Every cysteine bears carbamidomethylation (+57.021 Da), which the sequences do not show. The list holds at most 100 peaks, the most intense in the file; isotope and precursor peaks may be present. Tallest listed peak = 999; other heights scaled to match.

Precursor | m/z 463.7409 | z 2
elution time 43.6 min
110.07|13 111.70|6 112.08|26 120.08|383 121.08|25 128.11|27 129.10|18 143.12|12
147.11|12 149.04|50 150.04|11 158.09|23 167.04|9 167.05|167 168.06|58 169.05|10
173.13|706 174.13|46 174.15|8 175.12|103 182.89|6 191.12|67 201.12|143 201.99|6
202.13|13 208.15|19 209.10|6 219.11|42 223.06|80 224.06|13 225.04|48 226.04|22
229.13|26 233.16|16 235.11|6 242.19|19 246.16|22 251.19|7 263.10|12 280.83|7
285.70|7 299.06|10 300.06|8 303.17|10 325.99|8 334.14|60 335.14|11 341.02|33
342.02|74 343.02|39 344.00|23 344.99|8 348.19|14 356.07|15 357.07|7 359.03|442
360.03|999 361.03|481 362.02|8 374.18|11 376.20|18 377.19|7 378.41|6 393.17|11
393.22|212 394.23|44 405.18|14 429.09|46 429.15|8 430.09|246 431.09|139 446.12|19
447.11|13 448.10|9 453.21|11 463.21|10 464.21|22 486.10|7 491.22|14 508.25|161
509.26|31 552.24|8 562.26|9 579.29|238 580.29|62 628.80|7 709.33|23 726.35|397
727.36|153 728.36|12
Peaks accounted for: 120.08 = immonium F; 121.08 = immonium F isotope; 158.09 = y1-NH3+; 173.13 = a2+; 174.13 = a2+ isotope; 175.12 = y1+; 191.12 = int(FA-CO); 201.12 = b2+; 202.13 = b2+ isotope; 219.11 = int(FA); 229.13 = y2-NH3+; 246.16 = y2+; 263.10 = int(DF); 334.14 = int(FAD); 335.14 = int(FAD) isotope; 348.19 = b3+; 376.20 = y3-NH3+; 393.22 = y3+; 394.23 = y3+ isotope; 405.18 = int(ADFA); 491.22 = y4-NH3+; 508.25 = y4+; 509.26 = y4+ isotope; 562.26 = y5-NH3+; 579.29 = y5+; 580.29 = y5+ isotope; 709.33 = y6-NH3+; 726.35 = y6+; 727.36 = y6+ isotope; 728.36 = y6+ 2nd isotope
Top hit: SLFADFAR, probability 0.99
Calculated monoisotopic mass: 925.4658 Da; Precursor mass error: +1.6 ppm; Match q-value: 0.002; Stretches of unproven order: S1-L2

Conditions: Digestion of the proteins employed trypsin. How were the spectra acquired? On Q Exactive, using HCD.